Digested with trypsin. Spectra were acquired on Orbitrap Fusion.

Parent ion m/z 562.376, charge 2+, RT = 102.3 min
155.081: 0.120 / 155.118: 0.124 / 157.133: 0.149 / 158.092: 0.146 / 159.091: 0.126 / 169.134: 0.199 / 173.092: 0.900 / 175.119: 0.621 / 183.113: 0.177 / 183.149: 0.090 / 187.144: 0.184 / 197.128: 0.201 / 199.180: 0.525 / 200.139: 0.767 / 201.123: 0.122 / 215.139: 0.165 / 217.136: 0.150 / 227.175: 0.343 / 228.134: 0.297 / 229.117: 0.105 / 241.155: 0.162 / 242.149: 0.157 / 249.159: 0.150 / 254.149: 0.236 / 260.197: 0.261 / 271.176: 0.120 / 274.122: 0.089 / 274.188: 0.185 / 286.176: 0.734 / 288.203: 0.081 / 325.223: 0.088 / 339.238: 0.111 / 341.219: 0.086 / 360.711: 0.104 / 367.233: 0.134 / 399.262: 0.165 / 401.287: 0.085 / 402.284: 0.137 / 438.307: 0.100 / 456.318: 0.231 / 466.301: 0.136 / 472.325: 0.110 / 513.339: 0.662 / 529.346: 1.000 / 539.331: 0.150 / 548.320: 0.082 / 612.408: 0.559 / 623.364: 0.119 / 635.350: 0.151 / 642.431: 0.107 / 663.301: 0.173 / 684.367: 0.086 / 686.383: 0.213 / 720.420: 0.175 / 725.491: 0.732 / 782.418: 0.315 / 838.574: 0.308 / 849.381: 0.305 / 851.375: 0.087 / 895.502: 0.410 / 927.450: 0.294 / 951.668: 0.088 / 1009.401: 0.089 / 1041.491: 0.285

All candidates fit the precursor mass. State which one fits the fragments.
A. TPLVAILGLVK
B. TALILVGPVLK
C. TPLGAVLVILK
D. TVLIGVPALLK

The answer is B, TALILVGPVLK.

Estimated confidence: 0.99
Interpreted peaks: {"173.092": "b2+", "286.176": "b3+", "725.491": "y7+", "513.339": "y5+", "612.408": "y6+", "838.574": "y8+", "260.197": "y2+", "254.149": "internal-VGP", "456.318": "y4+", "399.262": "b4+", "367.233": "internal-LVGP", "155.081": "b2-H2O+", "438.307": "y4-H2O+", "951.668": "y9+"}